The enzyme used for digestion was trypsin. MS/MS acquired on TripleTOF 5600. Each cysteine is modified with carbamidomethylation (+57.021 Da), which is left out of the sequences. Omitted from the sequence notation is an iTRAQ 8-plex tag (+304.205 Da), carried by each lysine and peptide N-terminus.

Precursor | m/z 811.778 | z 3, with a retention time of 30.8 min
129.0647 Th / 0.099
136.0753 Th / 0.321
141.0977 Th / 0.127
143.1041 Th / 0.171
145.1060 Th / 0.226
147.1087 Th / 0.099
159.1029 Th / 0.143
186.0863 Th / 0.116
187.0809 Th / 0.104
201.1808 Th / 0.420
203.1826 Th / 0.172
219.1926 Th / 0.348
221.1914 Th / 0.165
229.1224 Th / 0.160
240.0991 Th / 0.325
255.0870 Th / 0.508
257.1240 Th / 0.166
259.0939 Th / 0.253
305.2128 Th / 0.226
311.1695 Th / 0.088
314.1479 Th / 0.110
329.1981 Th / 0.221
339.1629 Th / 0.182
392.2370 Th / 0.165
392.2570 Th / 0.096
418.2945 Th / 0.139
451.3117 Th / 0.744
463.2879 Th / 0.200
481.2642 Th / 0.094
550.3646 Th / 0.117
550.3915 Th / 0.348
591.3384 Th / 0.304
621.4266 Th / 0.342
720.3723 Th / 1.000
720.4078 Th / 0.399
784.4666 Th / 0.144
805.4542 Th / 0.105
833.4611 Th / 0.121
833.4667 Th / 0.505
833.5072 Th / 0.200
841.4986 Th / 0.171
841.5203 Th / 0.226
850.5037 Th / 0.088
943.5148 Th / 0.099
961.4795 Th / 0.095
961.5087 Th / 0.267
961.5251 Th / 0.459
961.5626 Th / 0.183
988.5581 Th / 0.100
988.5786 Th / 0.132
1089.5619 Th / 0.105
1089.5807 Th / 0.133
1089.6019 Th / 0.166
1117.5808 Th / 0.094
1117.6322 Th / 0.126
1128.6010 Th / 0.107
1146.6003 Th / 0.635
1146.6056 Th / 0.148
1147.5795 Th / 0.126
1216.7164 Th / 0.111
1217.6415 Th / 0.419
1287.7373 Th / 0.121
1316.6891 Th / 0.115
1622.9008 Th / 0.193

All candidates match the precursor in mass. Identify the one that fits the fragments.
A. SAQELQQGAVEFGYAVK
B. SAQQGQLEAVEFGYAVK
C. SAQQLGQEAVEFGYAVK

It is A, SAQELQQGAVEFGYAVK.

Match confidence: 99%
Ions assigned:
- b4, 720.3723
- y1, 451.3117
- b5, 833.4667
- b6, 961.5251
- b9, 1217.6415
- y2, 550.3915
- y3, 621.4266
- imm Y, 136.0753
- b3, 591.3384
- whole tag, 305.2128
- b2, 463.2879
- y5, 841.4986
- int(QQ), 257.1240
- b1, 392.2370
- b8, 1146.6056
- b7, 1089.5807
- y6, 988.5786
- y7, 1117.6322
- y9, 1287.7373
- int(QG), 186.0863
- b10, 1316.6891
- int(QQG), 314.1479
- b8-H2O, 1128.6010
- int(GA), 129.0647
- b6-H2O, 943.5148